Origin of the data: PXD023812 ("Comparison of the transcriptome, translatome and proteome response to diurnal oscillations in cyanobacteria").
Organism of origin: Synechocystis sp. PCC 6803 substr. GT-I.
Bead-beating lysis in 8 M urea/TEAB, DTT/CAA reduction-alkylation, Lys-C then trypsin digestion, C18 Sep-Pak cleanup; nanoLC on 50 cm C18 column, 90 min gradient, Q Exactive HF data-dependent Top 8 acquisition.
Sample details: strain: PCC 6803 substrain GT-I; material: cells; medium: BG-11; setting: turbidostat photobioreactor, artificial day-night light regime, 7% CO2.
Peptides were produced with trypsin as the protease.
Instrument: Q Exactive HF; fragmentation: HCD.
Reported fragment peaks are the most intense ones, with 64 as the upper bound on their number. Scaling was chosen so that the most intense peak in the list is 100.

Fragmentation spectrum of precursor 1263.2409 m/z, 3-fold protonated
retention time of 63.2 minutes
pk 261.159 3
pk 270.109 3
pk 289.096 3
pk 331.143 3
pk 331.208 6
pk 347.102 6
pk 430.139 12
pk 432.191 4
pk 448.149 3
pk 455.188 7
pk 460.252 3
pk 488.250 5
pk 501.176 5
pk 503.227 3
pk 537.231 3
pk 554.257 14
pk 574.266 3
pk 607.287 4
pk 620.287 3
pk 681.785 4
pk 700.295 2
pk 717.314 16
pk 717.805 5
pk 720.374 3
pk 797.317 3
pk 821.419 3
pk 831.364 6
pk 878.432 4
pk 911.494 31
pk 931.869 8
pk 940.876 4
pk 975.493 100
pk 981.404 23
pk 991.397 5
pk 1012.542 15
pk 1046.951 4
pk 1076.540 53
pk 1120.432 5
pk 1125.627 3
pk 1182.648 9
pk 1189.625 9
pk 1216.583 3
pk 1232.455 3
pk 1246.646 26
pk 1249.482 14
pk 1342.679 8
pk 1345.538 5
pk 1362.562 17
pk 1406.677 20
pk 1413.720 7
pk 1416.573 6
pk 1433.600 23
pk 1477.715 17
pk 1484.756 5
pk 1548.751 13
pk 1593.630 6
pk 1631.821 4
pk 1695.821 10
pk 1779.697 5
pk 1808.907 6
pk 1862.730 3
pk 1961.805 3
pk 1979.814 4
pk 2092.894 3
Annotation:
261.159	int(LF)
289.096	int(AC[Carbamidomethyl]G)
331.143	int(C[Carbamidomethyl]GI)
331.208	y3
347.102	int(C[Carbamidomethyl]GE)
432.191	int(C[Carbamidomethyl]GIT)
448.149	int(C[Carbamidomethyl]GET)
455.188	b4
460.252	y4
488.250	y9++
537.231	b5-NH3
554.257	b5
607.287	y5
700.295	b6-NH3
717.314	b6
720.374	y6
821.419	y7
831.364	b7
878.432	y8
911.494	y9-CH4SO
975.493	y9
991.397	b8
1012.542	y10-CH4SO
1076.540	y10
1120.432	b9
1125.627	y11-CH4SO
1182.648	y12-CH4SO
1189.625	y11
1232.455	b10-NH3
1246.646	y12
1249.482	b10
1342.679	y13-CH4SO
1345.538	b11-NH3
1362.562	b11
1406.677	y13
1413.720	y14-CH4SO
1416.573	b12-NH3
1433.600	b12
1477.715	y14
1484.756	y15-CH4SO
1548.751	y15
1593.630	b13
1631.821	y16-CH4SO
1695.821	y16
1779.697	b15
1808.907	y17
1862.730	b16-H2O
1961.805	b17-H2O
1979.814	b17
2092.894	b18
Leading candidate: NPDQVYNC[Carbamidomethyl]EELAC[Carbamidomethyl]GETVLFAAC[Carbamidomethyl]GITPGTLM[Oxidation]EGVR (very strong, 99%)
Elemental formula: C159H251N43O56S4
Protein's organism: Synechocystis sp.
Order not shown by the fragments: N1-Q4, G14-E15, T16-V17, G32-R34